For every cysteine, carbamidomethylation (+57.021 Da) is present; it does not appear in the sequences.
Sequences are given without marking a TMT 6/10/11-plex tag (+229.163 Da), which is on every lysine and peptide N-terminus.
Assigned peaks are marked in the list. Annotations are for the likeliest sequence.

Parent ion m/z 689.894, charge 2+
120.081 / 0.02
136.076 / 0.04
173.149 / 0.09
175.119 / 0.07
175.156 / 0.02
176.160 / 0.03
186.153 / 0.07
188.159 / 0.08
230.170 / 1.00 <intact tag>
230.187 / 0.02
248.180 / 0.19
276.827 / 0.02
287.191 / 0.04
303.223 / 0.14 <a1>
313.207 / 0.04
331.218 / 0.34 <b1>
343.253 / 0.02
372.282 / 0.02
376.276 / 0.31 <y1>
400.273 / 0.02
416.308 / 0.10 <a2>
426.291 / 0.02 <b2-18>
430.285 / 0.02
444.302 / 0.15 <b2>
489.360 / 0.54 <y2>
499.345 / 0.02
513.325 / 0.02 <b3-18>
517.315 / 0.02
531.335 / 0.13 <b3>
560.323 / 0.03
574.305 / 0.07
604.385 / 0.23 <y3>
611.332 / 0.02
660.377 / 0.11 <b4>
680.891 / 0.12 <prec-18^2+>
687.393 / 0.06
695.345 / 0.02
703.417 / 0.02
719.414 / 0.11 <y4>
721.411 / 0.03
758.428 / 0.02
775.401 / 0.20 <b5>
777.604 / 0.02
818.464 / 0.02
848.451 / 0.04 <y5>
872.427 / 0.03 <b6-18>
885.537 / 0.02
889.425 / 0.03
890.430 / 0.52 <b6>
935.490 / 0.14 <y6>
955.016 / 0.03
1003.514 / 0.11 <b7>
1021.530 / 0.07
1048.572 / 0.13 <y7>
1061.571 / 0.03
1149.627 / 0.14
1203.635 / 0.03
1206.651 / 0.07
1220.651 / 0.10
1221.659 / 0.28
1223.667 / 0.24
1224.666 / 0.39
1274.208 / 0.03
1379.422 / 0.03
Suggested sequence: TLSEDDLK
Estimated probability: 0.99
PTMs: only the fixed ones
Elemental formula: C54[13C]8H105N11[15N]2O21
Share of listed intensity explained: 63%
Species: Homo sapiens
Neutral mass: 1377.773 Da
Order taken from the database: none

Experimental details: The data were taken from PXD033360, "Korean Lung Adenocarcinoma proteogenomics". Sample origin: Homo sapiens. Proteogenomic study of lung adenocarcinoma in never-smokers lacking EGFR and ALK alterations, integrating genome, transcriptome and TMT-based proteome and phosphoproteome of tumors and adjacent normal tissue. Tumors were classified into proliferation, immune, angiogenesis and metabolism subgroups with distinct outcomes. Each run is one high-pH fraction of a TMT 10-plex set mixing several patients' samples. Experimental condition: material: lung tissue; clinical group: never-smoker lung adenocarcinoma without EGFR or ALK alteration; extract: tryptic peptides, high-pH reversed-phase fraction, global proteome; fraction: 3. The digestion used trypsin. MS2 spectra: HCD, acquired on Q Exactive.